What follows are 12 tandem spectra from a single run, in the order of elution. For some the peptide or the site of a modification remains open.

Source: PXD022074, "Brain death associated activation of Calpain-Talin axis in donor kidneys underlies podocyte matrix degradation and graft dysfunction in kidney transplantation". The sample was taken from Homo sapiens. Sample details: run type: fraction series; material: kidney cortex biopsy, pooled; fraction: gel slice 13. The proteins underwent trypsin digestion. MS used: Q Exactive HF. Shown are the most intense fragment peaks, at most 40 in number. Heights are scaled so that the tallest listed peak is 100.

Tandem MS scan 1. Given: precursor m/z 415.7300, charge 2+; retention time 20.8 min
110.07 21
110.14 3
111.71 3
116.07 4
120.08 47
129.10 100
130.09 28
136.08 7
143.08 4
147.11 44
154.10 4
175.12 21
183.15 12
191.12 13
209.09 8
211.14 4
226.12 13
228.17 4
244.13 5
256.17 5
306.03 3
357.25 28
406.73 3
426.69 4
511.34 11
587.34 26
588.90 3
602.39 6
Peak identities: none
Best match: unidentified

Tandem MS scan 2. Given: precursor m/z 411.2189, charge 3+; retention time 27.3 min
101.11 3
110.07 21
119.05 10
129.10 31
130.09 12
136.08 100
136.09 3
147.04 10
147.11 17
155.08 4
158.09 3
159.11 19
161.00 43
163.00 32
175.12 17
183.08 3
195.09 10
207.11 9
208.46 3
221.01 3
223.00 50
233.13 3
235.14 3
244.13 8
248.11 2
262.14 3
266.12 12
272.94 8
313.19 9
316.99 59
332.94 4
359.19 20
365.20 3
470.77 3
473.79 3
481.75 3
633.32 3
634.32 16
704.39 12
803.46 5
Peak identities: none
Best match: no confident match

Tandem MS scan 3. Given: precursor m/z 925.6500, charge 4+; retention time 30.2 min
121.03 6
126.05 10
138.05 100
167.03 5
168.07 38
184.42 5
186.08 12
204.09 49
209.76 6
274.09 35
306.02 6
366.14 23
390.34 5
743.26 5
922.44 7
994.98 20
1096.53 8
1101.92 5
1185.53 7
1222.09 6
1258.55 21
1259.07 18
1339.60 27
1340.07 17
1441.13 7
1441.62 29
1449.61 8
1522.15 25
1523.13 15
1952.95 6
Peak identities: none
Best match: unassigned

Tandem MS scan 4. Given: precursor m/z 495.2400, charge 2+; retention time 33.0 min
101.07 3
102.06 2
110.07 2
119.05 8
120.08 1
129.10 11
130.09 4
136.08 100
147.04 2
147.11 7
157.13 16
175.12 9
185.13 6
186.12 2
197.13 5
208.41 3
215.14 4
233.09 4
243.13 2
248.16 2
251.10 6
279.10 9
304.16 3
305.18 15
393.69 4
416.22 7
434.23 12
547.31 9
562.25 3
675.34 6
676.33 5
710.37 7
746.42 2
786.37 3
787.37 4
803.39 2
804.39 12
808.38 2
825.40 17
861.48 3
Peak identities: 175.12: y1 +R, 304.16: y2 +E, 562.25: y4 +EE, 675.34: y5 +L, 803.39: y6 +Q, 786.37: y6-NH3, 393.69: y6-NH3++, 101.07: imm. Q, 102.06: imm. E
Best match: WQLEEER
Estimated confidence: 90%
Modified residues: none
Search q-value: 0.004
Order not shown by the fragments: none

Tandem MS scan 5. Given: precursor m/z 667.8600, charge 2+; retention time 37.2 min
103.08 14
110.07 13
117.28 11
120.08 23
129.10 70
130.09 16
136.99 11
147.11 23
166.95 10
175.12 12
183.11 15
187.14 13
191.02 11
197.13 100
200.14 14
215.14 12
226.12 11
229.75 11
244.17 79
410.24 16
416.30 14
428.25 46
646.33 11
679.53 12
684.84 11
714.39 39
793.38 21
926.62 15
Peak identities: none
Best match: no peptide assigned

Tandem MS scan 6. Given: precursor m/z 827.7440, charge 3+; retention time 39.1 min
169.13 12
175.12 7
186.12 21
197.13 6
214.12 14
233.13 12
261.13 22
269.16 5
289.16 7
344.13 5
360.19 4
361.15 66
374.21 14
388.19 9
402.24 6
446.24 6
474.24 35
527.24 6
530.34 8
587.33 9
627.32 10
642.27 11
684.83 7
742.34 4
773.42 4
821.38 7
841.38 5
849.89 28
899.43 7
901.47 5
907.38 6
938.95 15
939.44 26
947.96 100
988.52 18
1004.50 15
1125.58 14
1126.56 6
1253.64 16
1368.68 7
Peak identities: 175.12: y1 +R, 289.16: y2 +N, 402.24: y3 +L, 530.34: y4 +K, 773.42: y6 +NE, 901.47: y7 +Q, 988.52: y8 +S, 1125.58: y9 +H, 1253.64: y11 +GA, 627.32: y11++, 1368.68: y12 +D, 684.83: y12++, 742.34: y13++ +D, 821.38: y15++ +SA, 849.89: y16++ +G, 899.43: y17++ +V, 947.96: y18++ +P, 1004.50: y19++ +L, 214.12: b2 +NV, 361.15: b3 +M[Oxidation], 474.24: b4 +L, 587.33: b5 +L, 841.38: y16-NH3++, 938.95: y18-H2O++, 939.44: y18-NH3++, 344.13: b3-NH3, 186.12: a2, 446.24: a4, 169.13: internal PV-CO, 197.13: internal PV, 233.13: internal M[Oxidation]L-CO, 261.13: internal M[Oxidation]L, 360.19: internal VM[Oxidation]L, 374.21: internal M[Oxidation]LL, 527.24: internal PVGSAD
Best match: NVM[Oxidation]LLPVGSADDGAHSQNEKLNR
Estimated confidence: 99%
Modified residues: oxidation on M3
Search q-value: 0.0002
Order not shown by the fragments: N1-V2, S9-A10, G13-A14, N18-E19

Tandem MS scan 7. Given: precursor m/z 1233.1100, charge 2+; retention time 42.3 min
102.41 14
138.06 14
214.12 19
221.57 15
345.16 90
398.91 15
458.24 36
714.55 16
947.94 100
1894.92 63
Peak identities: 1894.92: y18, 947.94: y18++, 214.12: b2 +NV, 345.16: b3 +M, 458.24: b4 +L
Best match: NVMLLPVGSADDGAHSQNEKLNR
Estimated confidence: 60%
Lower-ranked matches: something unlisted (40%)

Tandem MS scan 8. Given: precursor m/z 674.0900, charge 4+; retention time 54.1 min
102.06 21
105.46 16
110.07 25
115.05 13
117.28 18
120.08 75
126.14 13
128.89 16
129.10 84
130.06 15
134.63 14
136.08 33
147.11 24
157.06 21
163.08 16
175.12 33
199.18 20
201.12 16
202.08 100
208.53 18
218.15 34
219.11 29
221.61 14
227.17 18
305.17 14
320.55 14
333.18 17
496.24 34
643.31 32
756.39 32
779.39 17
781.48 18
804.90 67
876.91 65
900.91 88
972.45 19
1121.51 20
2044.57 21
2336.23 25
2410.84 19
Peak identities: 147.11: y1 +K, 218.15: y2 +A, 333.18: y3 +D, 496.24: y4 +Y, 643.31: y5 +F, 756.39: y6 +L, 972.45: y8 +SE, 804.90: b14++, 129.10: y1-H2O, 201.12: y2-NH3, 102.06: imm. E, 110.07: imm. H, 120.08: imm. F, 136.08: imm. Y
Best match: INGKDSIEKEHVEEISELFYDAK
Estimated confidence: 90%
Modified residues: none
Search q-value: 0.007
Order not shown by the fragments: I1-E14, S16-E17

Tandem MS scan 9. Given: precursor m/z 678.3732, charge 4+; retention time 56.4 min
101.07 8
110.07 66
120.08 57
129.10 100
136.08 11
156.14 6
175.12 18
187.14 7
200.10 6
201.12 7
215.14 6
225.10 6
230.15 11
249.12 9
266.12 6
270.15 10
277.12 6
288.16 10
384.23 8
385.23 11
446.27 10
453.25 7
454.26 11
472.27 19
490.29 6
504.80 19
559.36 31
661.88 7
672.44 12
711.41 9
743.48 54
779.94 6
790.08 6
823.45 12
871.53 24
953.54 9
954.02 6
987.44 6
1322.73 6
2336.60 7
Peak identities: none
Best match: unassigned

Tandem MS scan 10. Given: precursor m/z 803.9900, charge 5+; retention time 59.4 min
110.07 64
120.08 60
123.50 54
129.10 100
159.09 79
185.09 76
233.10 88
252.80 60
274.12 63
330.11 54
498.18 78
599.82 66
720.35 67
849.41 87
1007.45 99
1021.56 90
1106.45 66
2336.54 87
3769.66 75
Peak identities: none
Best match: no confident match

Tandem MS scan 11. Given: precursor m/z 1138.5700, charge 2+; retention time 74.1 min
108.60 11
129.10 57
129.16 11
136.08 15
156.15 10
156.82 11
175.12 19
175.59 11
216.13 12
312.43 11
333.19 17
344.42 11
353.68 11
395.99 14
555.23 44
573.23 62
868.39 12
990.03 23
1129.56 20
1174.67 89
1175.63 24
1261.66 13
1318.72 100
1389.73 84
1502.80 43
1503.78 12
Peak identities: none
Best match: unidentified

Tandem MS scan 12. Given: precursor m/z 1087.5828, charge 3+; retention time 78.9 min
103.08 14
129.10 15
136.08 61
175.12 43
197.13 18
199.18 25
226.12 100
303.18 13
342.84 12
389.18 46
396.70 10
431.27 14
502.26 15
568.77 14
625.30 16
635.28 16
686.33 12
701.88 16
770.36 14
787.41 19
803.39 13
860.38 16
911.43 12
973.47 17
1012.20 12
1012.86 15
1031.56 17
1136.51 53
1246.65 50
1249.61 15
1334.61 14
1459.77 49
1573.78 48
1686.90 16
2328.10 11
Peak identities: 175.12: y1 +R, 303.18: y2 +Q, 431.27: y3 +K, 1246.65: y10, 701.88: y12++ +GV, 1459.77: y13 +G, 787.41: y14++ +N, 1686.90: y15 +I, 1031.56: y18++ +YIV, 1012.20: y26+++, 199.18: a2, 389.18: internal PQY, 502.26: internal LPQY, 136.08: imm. Y
Best match: LLPQYLDQDLYIVINGGVEETTELLKQR
Estimated confidence: 90%
Modified residues: none
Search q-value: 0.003
Order not shown by the fragments: P3-L10, Y11-V13, G17-V18, E19-L25